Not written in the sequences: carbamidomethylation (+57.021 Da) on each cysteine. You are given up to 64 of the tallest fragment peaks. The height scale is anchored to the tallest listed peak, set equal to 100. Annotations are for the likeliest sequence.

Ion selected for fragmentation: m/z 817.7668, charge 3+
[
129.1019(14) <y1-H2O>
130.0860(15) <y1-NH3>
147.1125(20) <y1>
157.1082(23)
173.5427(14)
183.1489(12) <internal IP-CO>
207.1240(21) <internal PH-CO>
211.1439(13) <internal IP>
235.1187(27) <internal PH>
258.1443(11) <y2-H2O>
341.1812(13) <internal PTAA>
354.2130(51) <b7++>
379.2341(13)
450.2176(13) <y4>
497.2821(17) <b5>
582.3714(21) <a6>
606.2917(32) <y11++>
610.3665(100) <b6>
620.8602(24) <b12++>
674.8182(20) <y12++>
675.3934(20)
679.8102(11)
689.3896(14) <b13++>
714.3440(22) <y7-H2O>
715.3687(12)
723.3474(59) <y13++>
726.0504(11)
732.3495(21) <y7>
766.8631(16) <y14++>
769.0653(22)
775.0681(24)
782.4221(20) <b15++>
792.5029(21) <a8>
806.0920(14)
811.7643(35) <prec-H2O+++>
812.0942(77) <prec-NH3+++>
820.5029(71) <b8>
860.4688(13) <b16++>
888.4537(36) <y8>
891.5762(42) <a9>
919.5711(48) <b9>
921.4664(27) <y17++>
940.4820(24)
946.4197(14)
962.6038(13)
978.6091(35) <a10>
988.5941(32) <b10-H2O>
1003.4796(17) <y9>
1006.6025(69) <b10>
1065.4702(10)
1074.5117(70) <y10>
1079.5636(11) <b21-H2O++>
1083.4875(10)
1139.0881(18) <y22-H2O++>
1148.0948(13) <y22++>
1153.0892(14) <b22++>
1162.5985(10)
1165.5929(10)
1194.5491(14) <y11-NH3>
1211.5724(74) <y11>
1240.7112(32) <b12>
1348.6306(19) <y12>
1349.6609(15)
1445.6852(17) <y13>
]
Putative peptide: RPTAAIPIVSPHHADRPANSSEK
Certainty: very high
Theoretical neutral mass: 2450.2779 Da
Intensity explained: 84%
Bond coverage: 15 of 22
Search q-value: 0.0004
Order not fixed by the main ion series: P2-A5, P17-N19, S20-E22

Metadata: Digestion enzyme: trypsin. The peptides were measured on Orbitrap Fusion.